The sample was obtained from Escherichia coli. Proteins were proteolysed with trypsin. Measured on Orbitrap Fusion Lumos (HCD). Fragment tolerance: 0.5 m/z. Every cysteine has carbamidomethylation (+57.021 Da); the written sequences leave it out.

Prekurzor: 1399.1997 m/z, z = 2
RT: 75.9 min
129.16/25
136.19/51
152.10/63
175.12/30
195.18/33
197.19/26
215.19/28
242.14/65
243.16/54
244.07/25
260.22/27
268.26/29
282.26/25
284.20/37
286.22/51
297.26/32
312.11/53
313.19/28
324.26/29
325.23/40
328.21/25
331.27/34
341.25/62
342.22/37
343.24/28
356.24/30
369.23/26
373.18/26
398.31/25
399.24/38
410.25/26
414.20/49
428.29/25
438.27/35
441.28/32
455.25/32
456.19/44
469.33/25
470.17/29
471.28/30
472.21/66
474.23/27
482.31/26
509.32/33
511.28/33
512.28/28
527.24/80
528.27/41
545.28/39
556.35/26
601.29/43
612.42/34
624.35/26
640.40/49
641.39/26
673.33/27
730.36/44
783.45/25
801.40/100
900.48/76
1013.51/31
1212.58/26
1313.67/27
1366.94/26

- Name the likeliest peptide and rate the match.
  LGAMATINQVIDQETAQLVAEEMGHK
P(correct): 98%
Competing matches: none

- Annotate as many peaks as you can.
  y1-H2O (129.16), b3 (242.14), y2 (284.20), y3-NH3 (324.26), y3 (341.25), b4 (373.18), y4 (472.21), b6-H2O (527.24), b6 (545.28), y5 (601.29), b7-H2O (640.40), b7-H2O+i (641.39), y6 (730.36), y7-H2O (783.45), y7 (801.40), y8 or b9 (900.48), y9 (1013.51), y11 (1212.58), y12 (1313.67)

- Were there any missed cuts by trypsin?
  Zero.

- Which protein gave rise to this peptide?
  Translation initiation factor IF-2 (infB, P0A706), residues 339 to 364.

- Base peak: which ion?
  The m/z 801.40 peak is y7, meaning the last 7 residues (AEEMGHK), charge 1+.

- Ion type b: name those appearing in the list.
  b3, b4 and b6.